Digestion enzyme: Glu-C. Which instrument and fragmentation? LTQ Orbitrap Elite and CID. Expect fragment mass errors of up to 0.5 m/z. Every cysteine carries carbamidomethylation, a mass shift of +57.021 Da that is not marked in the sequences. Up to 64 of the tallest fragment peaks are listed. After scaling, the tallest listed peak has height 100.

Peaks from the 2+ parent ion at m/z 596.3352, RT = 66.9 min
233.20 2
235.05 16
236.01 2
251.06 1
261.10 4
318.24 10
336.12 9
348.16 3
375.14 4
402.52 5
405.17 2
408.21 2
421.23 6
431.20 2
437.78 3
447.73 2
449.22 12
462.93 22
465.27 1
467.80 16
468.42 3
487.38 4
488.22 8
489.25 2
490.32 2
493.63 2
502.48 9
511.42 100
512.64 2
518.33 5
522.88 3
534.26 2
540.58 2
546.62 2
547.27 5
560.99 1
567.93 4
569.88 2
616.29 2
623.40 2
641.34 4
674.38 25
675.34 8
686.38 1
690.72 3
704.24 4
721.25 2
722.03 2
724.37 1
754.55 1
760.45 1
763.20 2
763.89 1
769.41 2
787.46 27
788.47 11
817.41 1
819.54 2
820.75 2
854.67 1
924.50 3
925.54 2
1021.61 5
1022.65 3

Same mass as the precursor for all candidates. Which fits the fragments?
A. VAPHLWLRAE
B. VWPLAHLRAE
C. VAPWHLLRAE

A: VAPHLWLRAE. b and y ion matches: 15 for A, 8 for B and 11 for C.

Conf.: high, 99%
Peak annotations: y(3) +RAE (375.14), y(4) +L (488.22), y(5) +W (674.38), y(6) +L (787.46), y(7) +H (924.50), y(7)(2+) (462.93), y(8) +P (1021.61), y(8)(2+) (511.42), b(5) (518.33), y(8)-H2O(2+) (502.48), y(4) M+1 (489.25), y(5) M+1 (675.34), y(6) M+1 (788.47), y(7) M+1 (925.54), y(8) M+1 (1022.65)